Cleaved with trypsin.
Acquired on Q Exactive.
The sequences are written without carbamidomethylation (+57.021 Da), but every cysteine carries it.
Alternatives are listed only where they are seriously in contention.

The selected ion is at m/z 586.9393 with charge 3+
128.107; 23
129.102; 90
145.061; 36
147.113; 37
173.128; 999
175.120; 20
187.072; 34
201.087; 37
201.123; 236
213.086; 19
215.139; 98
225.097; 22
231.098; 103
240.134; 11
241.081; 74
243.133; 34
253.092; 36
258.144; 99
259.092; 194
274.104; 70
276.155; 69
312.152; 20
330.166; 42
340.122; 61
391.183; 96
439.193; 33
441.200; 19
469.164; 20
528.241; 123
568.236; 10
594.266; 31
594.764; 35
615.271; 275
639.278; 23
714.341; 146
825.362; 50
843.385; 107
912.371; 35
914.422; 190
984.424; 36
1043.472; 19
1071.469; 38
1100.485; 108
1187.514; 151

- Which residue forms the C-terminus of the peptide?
  Residue: lysine (K).

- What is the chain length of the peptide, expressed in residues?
  Residue count: 16.

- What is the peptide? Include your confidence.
  1) SLEELSGEAEVSHDEK	secure, 99%

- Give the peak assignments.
  a2 at 173.13; y5 at 615.27; b2 at 201.12; int. EE at 259.09; y8 at 914.42; y11 at 1187.51; y6 at 714.34; y4 at 528.24; y10 at 1100.49; y7 at 843.39; int. EE-CO at 231.10; y2-H2O at 258.14; int. LE-CO at 215.14; y3 at 391.18; y1-H2O at 129.10; int. EE-H2O at 241.08; int. SGE at 274.10; y2 at 276.16; int. SHD at 340.12; b3 at 330.17; y1 at 147.11; int. EA at 201.09; int. HD at 253.09; int. SG at 145.06; y11^2 iso1 at 594.76; int. LE at 243.13; int. GE at 187.07; int. VSHD at 439.19; y11^2 at 594.27; int. SH at 225.10; int. SHDE at 469.16; b3-H2O at 312.15; b4-H2O at 441.20; y9 at 1043.47

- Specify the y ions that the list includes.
  y1, y2, y3, y4, y5, y6, y7, y8, y9, y10 and y11.

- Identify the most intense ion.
  m/z: 173.128 | Ion: a2 | Description: the first 2 residues (SL), charge 1+, minus CO

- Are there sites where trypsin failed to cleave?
  It has none.

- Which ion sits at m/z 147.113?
  m/z 147.113 is identified as y1, representing the last residue (K), charge 1+.